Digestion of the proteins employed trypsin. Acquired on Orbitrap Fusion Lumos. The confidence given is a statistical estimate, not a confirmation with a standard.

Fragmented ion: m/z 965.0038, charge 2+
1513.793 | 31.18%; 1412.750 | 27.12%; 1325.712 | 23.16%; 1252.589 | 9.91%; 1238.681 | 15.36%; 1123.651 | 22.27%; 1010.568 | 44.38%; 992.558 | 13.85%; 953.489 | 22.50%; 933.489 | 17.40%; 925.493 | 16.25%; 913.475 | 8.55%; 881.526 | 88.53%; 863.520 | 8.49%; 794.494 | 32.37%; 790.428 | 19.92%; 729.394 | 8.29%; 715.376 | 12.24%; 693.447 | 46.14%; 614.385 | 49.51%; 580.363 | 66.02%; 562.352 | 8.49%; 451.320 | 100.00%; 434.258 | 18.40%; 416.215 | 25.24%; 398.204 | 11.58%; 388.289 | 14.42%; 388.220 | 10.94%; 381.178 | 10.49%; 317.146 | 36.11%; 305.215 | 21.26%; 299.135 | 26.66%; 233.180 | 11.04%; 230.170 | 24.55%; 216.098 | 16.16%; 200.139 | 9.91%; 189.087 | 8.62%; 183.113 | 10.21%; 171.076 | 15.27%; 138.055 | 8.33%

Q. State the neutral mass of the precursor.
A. 1927.993 Da, i.e. (m/z − 1.00728) × 2.

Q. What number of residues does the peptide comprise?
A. Peptide length = 15 residues.

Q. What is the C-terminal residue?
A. Residue: lysine (K).

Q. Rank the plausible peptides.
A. TSQVTSSDLESTLEK(tmtpro) [secure]

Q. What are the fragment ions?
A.
y1: 451.320
y2: 580.363
y3: 693.447
y4: 794.494
y5: 881.526
y6: 1010.568
y7: 1123.651
y8: 1238.681
y9: 1325.712
y10: 1412.750
y11: 1513.793
b2: 189.087
b3: 317.146
b4: 416.215
y2-18: 562.352
y5-18: 863.520
y6-18: 992.558
b2-18: 171.076
b3-18: 299.135
b4-18: 398.204
a4: 388.220
internal SQ: 216.098
whole tag: 305.215

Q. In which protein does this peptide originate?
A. Leucine-rich PPR motif-containing protein, mitochondrial (Lrpprc, Q6PB66), residues 655 to 669.

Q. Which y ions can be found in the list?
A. y1, y2, y3, y4, y5, y6, y7, y8, y9, y10 and y11.